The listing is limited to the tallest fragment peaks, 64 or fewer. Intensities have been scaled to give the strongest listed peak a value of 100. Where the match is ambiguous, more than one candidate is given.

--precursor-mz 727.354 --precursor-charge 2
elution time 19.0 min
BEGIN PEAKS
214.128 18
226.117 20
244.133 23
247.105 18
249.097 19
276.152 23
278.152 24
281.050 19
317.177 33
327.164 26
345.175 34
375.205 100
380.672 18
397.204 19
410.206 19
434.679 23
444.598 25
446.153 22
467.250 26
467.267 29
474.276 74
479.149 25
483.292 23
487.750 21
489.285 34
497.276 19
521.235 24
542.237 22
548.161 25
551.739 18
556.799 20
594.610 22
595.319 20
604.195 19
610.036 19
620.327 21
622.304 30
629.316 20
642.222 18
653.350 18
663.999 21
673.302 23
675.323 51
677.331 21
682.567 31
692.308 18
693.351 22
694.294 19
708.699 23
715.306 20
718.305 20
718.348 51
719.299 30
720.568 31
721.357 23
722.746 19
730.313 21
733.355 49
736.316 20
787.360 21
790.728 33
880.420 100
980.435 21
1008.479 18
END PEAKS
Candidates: {"DKTTQFGSDVPMK": "confident, 99%"}
Calculated mass: 1452.6919 Da; Bonds covered: 8 of 12; From protein: NADPH-dependent aldehyde reductase 1, chloroplastic-like (LOC101506833, A0A1S2XVM2); Position in protein: 273-285; Precursor neutral mass: 1452.693 Da; Cleavage: one end was not made by the enzyme
Fragment ions: 375.21 = y3 | 880.42 = y8 | 474.28 = y4 | 718.35 = p-H2O^2+ | 733.36 = y7 | 345.18 = b3 | 317.18 = a3 | 327.16 = b3-H2O | 278.15 = y2 | 244.13 = b2 | 721.36 = b6 | 693.35 = a6 | 980.44 = b9 | 226.12 = b2-H2O | 1008.48 = y9

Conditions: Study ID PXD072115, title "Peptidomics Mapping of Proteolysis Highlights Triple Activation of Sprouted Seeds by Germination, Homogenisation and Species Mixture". Acquisition was done on timsTOF Pro.